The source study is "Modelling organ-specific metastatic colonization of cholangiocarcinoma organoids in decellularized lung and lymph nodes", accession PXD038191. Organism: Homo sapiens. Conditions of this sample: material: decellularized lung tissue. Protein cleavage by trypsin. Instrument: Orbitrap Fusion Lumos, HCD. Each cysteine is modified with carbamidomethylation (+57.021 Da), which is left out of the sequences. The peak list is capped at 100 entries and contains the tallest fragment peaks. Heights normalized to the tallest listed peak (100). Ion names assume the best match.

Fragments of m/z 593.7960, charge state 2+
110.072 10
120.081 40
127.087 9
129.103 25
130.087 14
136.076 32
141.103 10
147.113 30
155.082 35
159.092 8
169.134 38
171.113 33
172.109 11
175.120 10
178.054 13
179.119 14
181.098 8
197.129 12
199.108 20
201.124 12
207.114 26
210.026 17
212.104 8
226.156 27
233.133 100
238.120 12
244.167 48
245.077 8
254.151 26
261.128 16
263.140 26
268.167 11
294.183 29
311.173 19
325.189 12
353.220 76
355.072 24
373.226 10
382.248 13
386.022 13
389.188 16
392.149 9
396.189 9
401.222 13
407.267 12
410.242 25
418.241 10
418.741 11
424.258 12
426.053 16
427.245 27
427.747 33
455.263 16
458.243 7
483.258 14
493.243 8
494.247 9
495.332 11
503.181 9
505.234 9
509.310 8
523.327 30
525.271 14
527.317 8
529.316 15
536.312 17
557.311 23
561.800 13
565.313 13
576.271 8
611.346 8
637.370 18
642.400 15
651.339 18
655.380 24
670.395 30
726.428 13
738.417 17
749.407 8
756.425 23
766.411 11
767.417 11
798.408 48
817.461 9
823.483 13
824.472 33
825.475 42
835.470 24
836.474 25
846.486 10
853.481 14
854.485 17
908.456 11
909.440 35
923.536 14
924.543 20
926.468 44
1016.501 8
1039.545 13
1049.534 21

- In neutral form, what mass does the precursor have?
  Subtract 1.00728 from the m/z and multiply the result by 2: 1185.577 Da.

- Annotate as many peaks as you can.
  120.081 imm. F | 129.103 y1-H2O | 130.087 y1-NH3 | 147.113 y1 | 197.129 b2-CH4SO | 233.133 a2 | 261.128 b2 | 294.183 y2 | 325.189 b3-CH4SO | 389.188 b3 | 392.149 internal-FDE | 407.267 y3 | 505.234 internal-FDEL | 536.312 y4 | 561.800 parent-CH4SO²⁺ | 651.339 y5 | 798.408 y6 | 908.456 y7-H2O | 909.440 y7-NH3 | 926.468 y7 | 1039.545 y8

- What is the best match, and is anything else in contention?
  M[+15.9949]LQFDELFK
Chance of being right: 0.99

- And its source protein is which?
  Alpha-N-acetylgalactosaminide alpha-2,6-sialyltransferase 5 (ST6GALNAC5, Q9BVH7), residues 209 to 217.